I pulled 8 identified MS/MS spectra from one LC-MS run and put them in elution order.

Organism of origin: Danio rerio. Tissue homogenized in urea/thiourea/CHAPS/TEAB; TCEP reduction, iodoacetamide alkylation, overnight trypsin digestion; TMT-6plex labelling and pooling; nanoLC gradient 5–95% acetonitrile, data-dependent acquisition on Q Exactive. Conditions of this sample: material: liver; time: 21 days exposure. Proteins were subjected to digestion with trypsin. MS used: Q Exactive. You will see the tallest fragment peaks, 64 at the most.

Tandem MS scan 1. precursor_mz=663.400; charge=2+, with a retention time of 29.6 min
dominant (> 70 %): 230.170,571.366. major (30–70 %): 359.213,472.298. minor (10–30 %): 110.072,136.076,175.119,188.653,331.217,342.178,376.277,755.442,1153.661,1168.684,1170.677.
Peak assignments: 175.119 y1, 230.170 intact tag, 331.217 a1, 342.178 y3-17, 359.213 b1, 472.298 b2, 571.366 b3, 755.442 y7
Interpretation: (tmt)-EIVPVTVPSR
ID confidence: 0.90
Calculated mass: 1324.7917 Da
Bonds covered: 4 of 9

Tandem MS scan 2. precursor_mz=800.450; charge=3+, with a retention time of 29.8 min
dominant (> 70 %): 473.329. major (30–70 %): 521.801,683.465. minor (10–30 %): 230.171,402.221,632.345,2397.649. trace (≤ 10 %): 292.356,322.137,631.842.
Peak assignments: 230.171 intact tag, 402.221 b2, 473.329 y2, 521.801 b6^2, 631.842 b8^2, 632.345 b8^2 isotope, 683.465 y4
Interpretation: (tmt)-GDK(tmt)PADYGPVEEPLPK(tmt)
ID confidence: 0.90
Calculated mass: 2398.3353 Da
Bonds covered: 5 of 15

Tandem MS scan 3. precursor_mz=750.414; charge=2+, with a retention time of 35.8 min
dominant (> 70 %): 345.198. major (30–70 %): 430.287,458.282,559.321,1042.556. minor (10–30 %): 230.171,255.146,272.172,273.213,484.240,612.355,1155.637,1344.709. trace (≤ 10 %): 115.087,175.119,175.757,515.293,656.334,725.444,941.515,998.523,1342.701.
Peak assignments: 175.119 y1, 230.171 intact tag, 255.146 y2-17, 272.172 y2, 345.198 b1, 430.287 a2, 458.282 b2, 484.240 internal PGLTD, 559.321 y5, 612.355 b4, 656.334 y6-18, 725.444 b5, 941.515 b7, 1042.556 y10, 1155.637 y11
Interpretation: (tmt)-DIPGLTDSTVPR
ID confidence: 0.99
Calculated mass: 1498.8194 Da
Bonds covered: 7 of 11

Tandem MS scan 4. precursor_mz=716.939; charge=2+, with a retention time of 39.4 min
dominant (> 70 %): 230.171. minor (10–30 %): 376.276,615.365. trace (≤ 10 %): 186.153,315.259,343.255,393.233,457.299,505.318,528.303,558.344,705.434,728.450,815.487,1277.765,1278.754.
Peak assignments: 230.171 intact tag, 315.259 a1, 343.255 b1, 376.276 y1, 457.299 b2, 505.318 y2, 558.344 b3, 615.365 b4, 705.434 y4, 728.450 b5, 815.487 b6
Interpretation: (tmt)-LNTGISLEK(tmt)
ID confidence: 0.99
Calculated mass: 1431.8703 Da
Bonds covered: 8 of 8

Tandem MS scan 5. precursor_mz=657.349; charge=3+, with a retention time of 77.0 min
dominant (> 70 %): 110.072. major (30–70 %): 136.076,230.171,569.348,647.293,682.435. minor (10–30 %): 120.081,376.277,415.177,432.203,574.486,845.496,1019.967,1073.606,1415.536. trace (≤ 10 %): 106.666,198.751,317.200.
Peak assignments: 110.072 H immonium, 136.076 Y immonium, 230.171 intact tag, 415.177 y3-17, 432.203 y3, 569.348 b3, 647.293 y5, 682.435 b4, 845.496 b5, 1073.606 b7
Interpretation: (tmt)-PLELYLDLHSQPC(cam)R
ID confidence: 0.90
Calculated mass: 1969.0294 Da
Bonds covered: 6 of 13

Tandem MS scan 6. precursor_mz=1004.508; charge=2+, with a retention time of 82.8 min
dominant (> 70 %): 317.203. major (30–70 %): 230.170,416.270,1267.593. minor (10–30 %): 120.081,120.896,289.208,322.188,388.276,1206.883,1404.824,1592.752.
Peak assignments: 120.081 F immonium, 230.170 intact tag, 289.208 a1, 317.203 b1, 322.188 y2, 388.276 a2, 416.270 b2, 1267.593 y10, 1592.752 y13
Interpretation: (tmt)-SVPLDFSPDQIEEFR
ID confidence: 0.90
Calculated mass: 2007.0152 Da
Bonds covered: 4 of 14

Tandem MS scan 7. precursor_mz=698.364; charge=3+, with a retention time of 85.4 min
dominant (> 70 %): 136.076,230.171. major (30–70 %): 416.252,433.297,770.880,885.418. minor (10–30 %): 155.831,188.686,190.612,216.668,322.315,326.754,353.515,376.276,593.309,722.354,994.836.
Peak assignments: 136.076 Y immonium, 230.171 intact tag, 376.276 y1, 433.297 y2, 593.309 b3, 722.354 b4, 885.418 b5
Interpretation: (tmt)-FTDEYQLYEELGK(tmt)
ID confidence: 0.90
Calculated mass: 2092.0770 Da
Bonds covered: 5 of 12

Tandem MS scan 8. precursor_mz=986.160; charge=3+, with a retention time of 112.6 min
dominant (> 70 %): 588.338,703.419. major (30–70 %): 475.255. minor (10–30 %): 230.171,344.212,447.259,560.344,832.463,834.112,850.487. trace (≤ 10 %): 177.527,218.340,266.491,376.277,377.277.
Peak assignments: 230.171 intact tag, 344.212 b1, 376.277 y1, 447.259 a2, 475.255 b2, 560.344 a3, 588.338 b3, 703.419 y4, 832.463 b5, 850.487 y5
Interpretation: (tmt)-NMIPFDQMTIEDLNNTFPETK(tmt)
ID confidence: 0.90
Calculated mass: 2955.4764 Da
Bonds covered: 7 of 20